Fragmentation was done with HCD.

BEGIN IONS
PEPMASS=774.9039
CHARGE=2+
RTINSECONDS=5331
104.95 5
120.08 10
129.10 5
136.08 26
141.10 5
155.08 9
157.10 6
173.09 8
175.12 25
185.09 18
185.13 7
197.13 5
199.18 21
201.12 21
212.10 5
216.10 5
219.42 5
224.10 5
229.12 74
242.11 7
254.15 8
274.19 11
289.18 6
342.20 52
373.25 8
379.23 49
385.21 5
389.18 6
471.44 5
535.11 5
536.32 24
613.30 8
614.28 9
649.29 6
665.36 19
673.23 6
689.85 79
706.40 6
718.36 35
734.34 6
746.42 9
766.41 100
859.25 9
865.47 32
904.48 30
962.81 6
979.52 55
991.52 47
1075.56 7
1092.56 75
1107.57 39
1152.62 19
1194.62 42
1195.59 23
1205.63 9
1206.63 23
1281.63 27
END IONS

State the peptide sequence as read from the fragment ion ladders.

Neutral mass 1547.793 Da (precursor m/z 774.9039, 2+).

y-ion series, C-terminus onward, starting at 19.018 (water plus a proton):
y1 175.12: +156.10 = R
y2 274.19: +99.07 = V
y3 373.25: +99.06 = V
y4 536.32: +163.07 = Y
y5 665.36: +129.04 = E
y6 766.41: +101.05 = T
y7 865.47: +99.06 = V
y8 979.52: +114.05 = N
y9 1107.57: +128.05 = Q
y11 1281.63: +174.06 = perhaps S + S
Last y ion to MH+: 267.17 = a stretch of undetermined residues

These steps get as far as [267.17][174.06]QNVTEYVVR, leaving the gaps open.

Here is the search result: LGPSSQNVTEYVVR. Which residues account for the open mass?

- LGP: calculated 267.158, observed 267.17
- SS: calculated 174.064, observed 174.06
Calculated mass 1547.794 Da; observed 1547.793 Da.

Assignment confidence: near certain
Assigned peaks: [(136.08, "imm. Y"), (155.08, "internal GP"), (157.10, "internal PS-28"), (175.12, "y1"), (185.09, "internal PS"), (201.12, "internal VT"), (216.10, "internal SQ"), (224.10, "internal GPS-18"), (242.11, "internal GPS"), (274.19, "y2"), (373.25, "y3"), (536.32, "y4"), (665.36, "y5"), (689.85, "y12^2"), (718.36, "y13^2"), (766.41, "y6"), (865.47, "y7"), (979.52, "y8"), (1107.57, "y9"), (1281.63, "y11")]